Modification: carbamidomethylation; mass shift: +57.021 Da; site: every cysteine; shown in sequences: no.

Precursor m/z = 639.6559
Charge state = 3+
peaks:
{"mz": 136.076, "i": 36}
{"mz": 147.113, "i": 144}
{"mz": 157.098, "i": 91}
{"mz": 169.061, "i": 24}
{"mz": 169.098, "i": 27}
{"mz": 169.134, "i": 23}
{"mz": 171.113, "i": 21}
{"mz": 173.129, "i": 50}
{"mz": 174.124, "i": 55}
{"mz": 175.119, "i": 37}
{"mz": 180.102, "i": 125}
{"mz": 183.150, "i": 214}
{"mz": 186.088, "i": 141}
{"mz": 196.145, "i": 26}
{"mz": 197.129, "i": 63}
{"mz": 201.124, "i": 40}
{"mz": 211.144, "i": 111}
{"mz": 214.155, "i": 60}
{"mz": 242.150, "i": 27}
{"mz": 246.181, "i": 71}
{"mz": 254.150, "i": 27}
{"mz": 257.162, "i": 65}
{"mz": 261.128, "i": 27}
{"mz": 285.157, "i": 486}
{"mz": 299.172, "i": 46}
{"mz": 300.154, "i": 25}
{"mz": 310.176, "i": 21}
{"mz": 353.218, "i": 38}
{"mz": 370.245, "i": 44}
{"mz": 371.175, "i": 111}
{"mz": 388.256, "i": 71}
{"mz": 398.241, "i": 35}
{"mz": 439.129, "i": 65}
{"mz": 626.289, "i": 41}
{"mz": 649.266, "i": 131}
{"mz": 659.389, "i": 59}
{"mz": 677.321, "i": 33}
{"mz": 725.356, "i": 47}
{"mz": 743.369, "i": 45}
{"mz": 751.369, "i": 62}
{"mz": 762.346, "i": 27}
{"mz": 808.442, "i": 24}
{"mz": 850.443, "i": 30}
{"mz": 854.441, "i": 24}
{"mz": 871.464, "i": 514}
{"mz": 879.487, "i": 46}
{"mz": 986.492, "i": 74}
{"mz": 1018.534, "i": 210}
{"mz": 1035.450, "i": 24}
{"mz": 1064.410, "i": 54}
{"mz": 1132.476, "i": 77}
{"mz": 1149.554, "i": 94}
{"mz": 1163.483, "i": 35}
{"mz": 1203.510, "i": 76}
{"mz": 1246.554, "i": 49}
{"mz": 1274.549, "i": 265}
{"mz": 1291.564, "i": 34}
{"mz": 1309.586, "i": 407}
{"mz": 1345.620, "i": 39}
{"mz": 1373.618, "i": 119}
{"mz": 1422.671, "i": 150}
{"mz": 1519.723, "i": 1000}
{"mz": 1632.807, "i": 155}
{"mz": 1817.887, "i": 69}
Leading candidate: VGQLPICYDPDRDAAVK
Probability correct: 99%
Mods: only the fixed ones
Elemental formula: C83H133N23O27S
Theoretical neutral mass: 1915.9462 Da
Precursor error: -0.2 ppm
Intensity explained: 71%
Cleavages seen: 13 of 16
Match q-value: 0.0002
Species: Streptomyces rimosus
Observed mass: 1915.946 Da
Order not shown by the fragments: P10-D11, R12-D13
Explained peaks: 147.11 [y1] | 246.18 [y2] | 388.26 [y4] | 659.39 [y6] | 871.46 [y8] | 986.49 [y9] | 1149.55 [y10] | 1309.59 [y11] | 1422.67 [y12] | 1519.72 [y13] | 1632.81 [y14] | 1817.89 [y16] | 157.10 [b2] | 285.16 [b3] | 398.24 [b4] | 370.25 [y4-H2O] | 854.44 [y8-NH3] | 1291.56 [y11-H2O] | 257.16 [a3] | 171.11 [int. AV] | 183.15 [int. LP-CO] | 186.09 [int. GQ] | 211.14 [int. LP] | 214.16 [int. QL-CO] | 242.15 [int. QL] | 299.17 [int. GQL] | 371.18 [int. PIC] | 439.13 [int. CYD] | 626.29 [int. PDRDAA] | 649.27 [int. PICYD] | 136.08 [imm. Y]

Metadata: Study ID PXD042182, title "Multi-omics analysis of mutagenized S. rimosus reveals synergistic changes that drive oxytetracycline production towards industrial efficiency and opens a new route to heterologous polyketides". Sampled organism(s): Streptomyces rimosus subsp. rimosus. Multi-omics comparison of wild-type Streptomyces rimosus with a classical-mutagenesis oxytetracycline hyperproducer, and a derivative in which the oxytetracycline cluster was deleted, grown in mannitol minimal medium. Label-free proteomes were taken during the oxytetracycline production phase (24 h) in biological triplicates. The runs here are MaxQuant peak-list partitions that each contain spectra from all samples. Recorded for this sample: material: cells. Protein cleavage by trypsin. Data were collected on Q Exactive HF. These are deconvoluted peaks, so an ion of higher charge, the precursor included, can appear at its 1+ m/z.